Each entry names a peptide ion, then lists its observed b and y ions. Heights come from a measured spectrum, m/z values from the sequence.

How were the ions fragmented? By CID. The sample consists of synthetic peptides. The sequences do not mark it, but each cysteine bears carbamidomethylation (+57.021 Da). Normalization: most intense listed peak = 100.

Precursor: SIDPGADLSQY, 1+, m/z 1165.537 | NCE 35
397.17  1 [y3]
413.20  1 [b4]
470.22  1 [b5]
510.26  1 [y4]
541.26  5 [b6]
625.28  2 [y5]
656.29  8 [b7]
696.32  1 [y6]
753.34  1 [y7]
769.37  26 [b8]
850.39  100 [y8]
856.40  20 [b9]
965.42  40 [y9]
984.46  36 [b10]
1078.51  1 [y10]

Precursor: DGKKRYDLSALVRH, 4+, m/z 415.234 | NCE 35
137.75  1 [y3 3+]
151.08  1 [b3 2+]
156.08  20 [y1]
173.06  1 [b2]
195.79  1 [b5 3+]
199.13  13 [y5 3+]
206.13  7 [y3 2+]
215.13  1 [b4 2+]
228.14  6 [y6 3+]
250.14  1 [b6 3+]
262.67  22 [y4 2+]
288.48  1 [b7 3+]
293.18  3 [b5 2+]
298.19  9 [y5 2+]
301.15  1 [b3]
304.18  1 [y8 3+]
312.18  29 [y2]
326.18  2 [b8 3+]
341.70  4 [y6 2+]
355.19  4 [b9 3+]
358.53  3 [y9 3+]
374.71  8 [b6 2+]
378.87  5 [b10 3+]
398.25  7 [y7 2+]
411.25  6 [y3]
429.25  1 [b4]
432.22  6 [b7 2+]
449.59  1 [b12 3+]
453.26  13 [y11 3+]
455.76  1 [y8 2+]
488.76  8 [b8 2+]
495.96  57 [y12 3+]
501.62  100 [b13 3+]
514.97  6 [y13 3+]
524.33  31 [y4]
532.28  23 [b9 2+]
537.29  11 [y9 2+]
567.80  81 [b10 2+]
585.35  1 [b5]
595.37  10 [y5]
615.34  13 [y10 2+]
624.34  37 [b11 2+]
673.88  3 [b12 2+]
679.39  1 [y11 2+]
682.40  2 [y6]
743.44  1 [y12 2+]
748.41  1 [b6]
795.48  1 [y7]
863.44  1 [b7]
976.52  1 [b8]
1063.55  1 [b9]

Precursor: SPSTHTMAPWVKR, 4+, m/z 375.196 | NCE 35
134.77  1 [y3 3+]
152.11  1 [y2 2+]
175.12  3 [y1]
185.09  11 [b2]
196.79  1 [y4 3+]
229.14  1 [y5 3+]
252.82  1 [y6 3+]
255.62  2 [b5 2+]
272.12  1 [b3]
294.68  1 [y4 2+]
303.21  2 [y2]
306.14  2 [b6 2+]
330.18  8 [y8 3+]
343.21  6 [y5 2+]
375.87  1 [y9 3+]
378.73  3 [y6 2+]
402.28  3 [y3]
409.55  4 [y10 3+]
438.56  100 [y11 3+]
441.89  4 [b12 3+]
444.25  9 [y7 2+]
455.71  5 [b9 2+]
470.92  41 [y12 3+]
494.77  11 [y8 2+]
510.23  1 [b5]
548.75  1 [b10 2+]
563.30  1 [y9 2+]
588.36  1 [y4]
611.28  1 [b6]
613.83  1 [y10 2+]
657.34  1 [y11 2+]
662.33  2 [b12 2+]
685.41  1 [y5]
756.45  1 [y6]
813.36  1 [b8]
887.49  1 [y7]
910.41  1 [b9]

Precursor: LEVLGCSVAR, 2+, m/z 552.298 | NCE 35
175.12  1 [y1]
243.13  53 [b2]
246.16  6 [y2]
296.65  1 [y5 2+]
342.20  51 [b3]
345.22  3 [y3]
381.70  2 [y7 2+]
431.23  25 [y8 2+]
432.26  11 [y4]
455.29  26 [b4]
512.31  6 [b5]
592.29  17 [y5]
649.31  100 [y6]
672.34  5 [b6]
759.37  2 [b7]
762.39  63 [y7]
858.44  4 [b8]
861.46  62 [y8]
929.48  4 [b9]
990.50  2 [y9]

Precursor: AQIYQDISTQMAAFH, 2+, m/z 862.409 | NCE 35
303.15  6 [y2]
313.19  10 [b3]
374.18  21 [y3]
445.22  13 [y4]
446.70  1 [y8 2+]
476.25  8 [b4]
503.24  1 [y9 2+]
576.26  24 [y5]
604.31  9 [b5]
624.79  2 [y11 2+]
704.32  19 [y6]
706.32  8 [y12 2+]
719.34  13 [b6]
762.86  18 [y13 2+]
805.37  32 [y7]
826.89  1 [y14 2+]
832.42  42 [b7]
892.40  100 [y8]
919.45  12 [b8]
1005.48  26 [y9]
1020.50  5 [b9]
1120.51  50 [y10]
1148.56  13 [b10]
1248.57  28 [y11]
1279.60  14 [b11]
1350.64  24 [b12]
1411.63  36 [y12]
1421.67  9 [b13]
1524.72  11 [y13]
1568.74  4 [b14]

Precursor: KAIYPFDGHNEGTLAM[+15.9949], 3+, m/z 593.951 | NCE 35
166.05  1 [y1]
200.14  1 [b2]
237.09  10 [y2]
287.17  1 [b5 2+]
313.22  1 [b3]
350.17  4 [y3]
418.22  1 [b7 2+]
446.73  1 [b8 2+]
451.22  1 [y4]
473.21  1 [y9 2+]
476.29  1 [b4]
508.24  1 [y5]
515.26  2 [b9 2+]
573.34  22 [b5]
604.26  1 [y11 2+]
636.80  4 [b11 2+]
637.29  4 [y6]
652.78  1 [y12 2+]
665.31  3 [b12 2+]
715.84  10 [b13 2+]
720.41  1 [b6]
734.31  1 [y13 2+]
751.33  1 [y7]
772.38  66 [b14 2+]
790.86  2 [y14 2+]
807.90  100 [b15 2+]
826.37  2 [y15 2+]
835.43  1 [b7]
888.39  1 [y8]
892.46  1 [b8]
945.41  1 [y9]
1029.52  1 [b9]
1060.44  1 [y10]
1143.56  1 [b10]
1272.60  1 [b11]

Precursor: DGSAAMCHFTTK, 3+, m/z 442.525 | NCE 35
147.11  1 [y1]
173.06  6 [b2]
175.11  1 [y3 2+]
248.16  1 [y2]
260.09  3 [b3]
317.17  2 [y5 2+]
331.12  2 [b4]
349.21  1 [y3]
397.19  13 [y6 2+]
402.16  2 [b5]
462.71  26 [y7 2+]
489.18  1 [b9 2+]
496.28  3 [y4]
498.23  100 [y8 2+]
533.20  1 [b6]
533.74  60 [y9 2+]
577.26  62 [y10 2+]
590.23  1 [b11 2+]
605.77  19 [y11 2+]
633.34  2 [y5]
693.23  1 [b7]
793.37  1 [y6]
830.29  1 [b8]
924.41  1 [y7]
977.36  1 [b9]
995.44  1 [y8]

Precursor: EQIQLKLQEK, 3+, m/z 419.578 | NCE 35
147.11  1 [y1]
202.61  1 [y3 2+]
258.11  1 [b2]
259.15  1 [y4 2+]
276.16  1 [y2]
323.20  14 [y5 2+]
371.19  1 [b3]
379.74  29 [y6 2+]
404.21  2 [y3]
427.26  1 [b7 2+]
443.77  100 [y7 2+]
491.29  1 [b8 2+]
499.25  1 [b4]
500.31  59 [y8 2+]
517.30  3 [y4]
555.81  1 [b9 2+]
564.34  1 [y9 2+]
612.34  1 [b5]
645.39  1 [y5]
740.43  1 [b6]
853.51  1 [b7]

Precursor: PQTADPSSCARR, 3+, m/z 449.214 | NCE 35
166.11  1 [y2 2+]
175.12  1 [y1]
226.12  5 [b2]
281.65  1 [y4 2+]
327.17  2 [b3]
331.22  1 [y2]
398.20  1 [b4]
402.26  1 [y3]
417.21  100 [y7 2+]
474.72  1 [y8 2+]
510.24  4 [y9 2+]
513.23  24 [b5]
560.76  32 [y10 2+]
562.29  4 [y4]
586.26  3 [b11 2+]
624.79  3 [y11 2+]
649.32  1 [y5]
697.32  2 [b7]
736.35  1 [y6]
833.40  1 [y7]
944.38  1 [b9]
948.43  1 [y8]

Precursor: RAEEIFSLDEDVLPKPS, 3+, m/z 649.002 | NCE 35
203.10  9 [y2]
228.15  1 [b2]
271.17  1 [y5 2+]
300.16  1 [b5 2+]
320.71  1 [y6 2+]
331.20  4 [y3]
357.19  1 [b3]
373.70  1 [b6 2+]
378.22  1 [y7 2+]
417.21  1 [b7 2+]
428.25  100 [y4]
442.74  1 [y8 2+]
473.75  2 [b8 2+]
486.23  1 [b4]
500.25  1 [y9 2+]
531.27  3 [b9 2+]
541.33  35 [y5]
556.80  1 [y10 2+]
595.79  10 [b10 2+]
599.31  7 [b5]
600.31  2 [y11 2+]
640.40  6 [y6]
653.30  6 [b11 2+]
673.85  1 [y12 2+]
702.84  88 [b12 2+]
730.39  1 [y13 2+]
746.38  10 [b6]
755.43  7 [y7]
759.38  82 [b13 2+]
794.91  1 [y14 2+]
807.90  9 [b14 2+]
833.42  4 [b7]
859.43  1 [y15 2+]
871.95  57 [b15 2+]
884.47  3 [y8]
920.48  1 [b16 2+]
946.50  5 [b8]
999.50  5 [y9]
1061.53  2 [b9]
1112.58  1 [y10]
1190.57  1 [b10]
1199.62  1 [y11]
1305.60  3 [b11]
1346.68  1 [y12]
1404.66  4 [b12]
1517.75  5 [b13]

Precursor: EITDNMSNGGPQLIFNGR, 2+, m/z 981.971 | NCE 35
344.18  1 [b3]
346.18  13 [y3]
459.21  2 [b4]
493.25  100 [y4]
501.28  1 [y9 2+]
573.25  3 [b5]
586.81  1 [y11 2+]
606.34  60 [y5]
630.33  1 [y12 2+]
695.85  2 [y13 2+]
704.29  10 [b6]
719.42  23 [y6]
752.87  3 [y14 2+]
791.32  4 [b7]
810.38  9 [y15 2+]
847.48  2 [y7]
860.91  20 [y16 2+]
905.37  7 [b8]
917.45  3 [y17 2+]
944.53  41 [y8]
962.39  5 [b9]
1001.55  27 [y9]
1019.41  6 [b10]
1058.57  37 [y10]
1116.46  1 [b11]
1172.62  23 [y11]
1244.52  6 [b12]
1259.65  37 [y12]
1357.61  18 [b13]
1390.69  8 [y13]
1470.69  31 [b14]
1504.73  5 [y14]
1617.76  8 [b15]
1619.76  3 [y15]
1720.81  1 [y16]
1731.80  6 [b16]
1788.82  2 [b17]

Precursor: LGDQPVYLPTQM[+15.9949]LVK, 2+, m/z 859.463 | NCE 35
246.18  1 [y2]
286.14  3 [b3]
359.27  1 [y3]
414.20  16 [b4]
416.73  1 [y7 2+]
473.28  3 [y8 2+]
506.30  2 [y4]
511.25  2 [b5]
554.81  1 [y9 2+]
604.34  1 [y10 2+]
610.32  13 [b6]
634.36  1 [y5]
652.87  11 [y11 2+]
716.90  4 [y12 2+]
735.41  1 [y6]
773.38  20 [b7]
774.41  9 [y13 2+]
802.92  1 [y14 2+]
832.46  100 [y7]
886.47  32 [b8]
945.54  53 [y8]
983.52  1 [b9]
1084.57  1 [b10]
1108.61  43 [y9]
1207.68  7 [y10]
1212.63  2 [b11]
1304.73  60 [y11]
1359.66  1 [b12]
1432.79  1 [y12]
1472.75  2 [b13]
1547.81  1 [y13]
1571.81  3 [b14]

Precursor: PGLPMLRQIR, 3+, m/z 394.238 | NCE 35
155.08  16 [b2]
175.12  3 [y1]
268.17  9 [b3]
288.20  2 [y2]
343.23  2 [y5 2+]
365.22  4 [b4]
383.23  6 [b7 2+]
416.26  2 [y3]
447.25  3 [b8 2+]
457.27  73 [y7 2+]
496.26  4 [b5]
513.82  25 [y8 2+]
542.33  100 [y9 2+]
572.36  1 [y4]
609.34  1 [b6]
816.49  1 [y6]
893.50  1 [b8]